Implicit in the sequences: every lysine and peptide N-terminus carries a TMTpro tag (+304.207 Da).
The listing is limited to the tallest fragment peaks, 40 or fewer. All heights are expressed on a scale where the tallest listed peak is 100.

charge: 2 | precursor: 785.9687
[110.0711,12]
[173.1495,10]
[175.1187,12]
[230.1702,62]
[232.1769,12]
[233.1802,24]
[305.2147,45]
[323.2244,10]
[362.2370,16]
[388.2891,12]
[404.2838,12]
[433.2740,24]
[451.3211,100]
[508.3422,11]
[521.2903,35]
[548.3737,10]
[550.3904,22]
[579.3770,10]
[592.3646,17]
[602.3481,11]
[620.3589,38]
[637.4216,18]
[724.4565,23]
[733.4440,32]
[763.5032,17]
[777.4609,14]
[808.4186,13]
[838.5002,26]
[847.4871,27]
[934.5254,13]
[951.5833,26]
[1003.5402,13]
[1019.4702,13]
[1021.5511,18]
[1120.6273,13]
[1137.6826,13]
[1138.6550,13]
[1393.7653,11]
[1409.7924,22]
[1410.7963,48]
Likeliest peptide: ESVLNSSVK
Confidence: almost certain, 99%
Could also be: none
Elemental formula: C56[13C]14H121N13[15N]4O22
Matched intensity: 57%
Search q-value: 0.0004
Order not shown by the fragments: none
Fragment ions: 305.2147 (intact tag) | 451.3211 (y1) | 521.2903 (b2) | 550.3904 (y2) | 592.3646 (a3) | 602.3481 (b3-H2O) | 620.3589 (b3) | 637.4216 (y3) | 724.4565 (y4) | 733.4440 (b4) | 777.4609 (parent-NH3(2+)) | 838.5002 (y5) | 847.4871 (b5) | 934.5254 (b6) | 951.5833 (y6) | 1003.5402 (b7-H2O) | 1021.5511 (b7) | 1120.6273 (b8) | 1137.6826 (y8)

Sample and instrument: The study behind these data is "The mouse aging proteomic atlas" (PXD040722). The sample material stems from Mus musculus. The sample: strain: C57BL/6J; genotype: wild type; mixed in run: ages 6, 15, 24 and 30 months. Digested with trypsin. For these measurements the instrument was Orbitrap Fusion Lumos.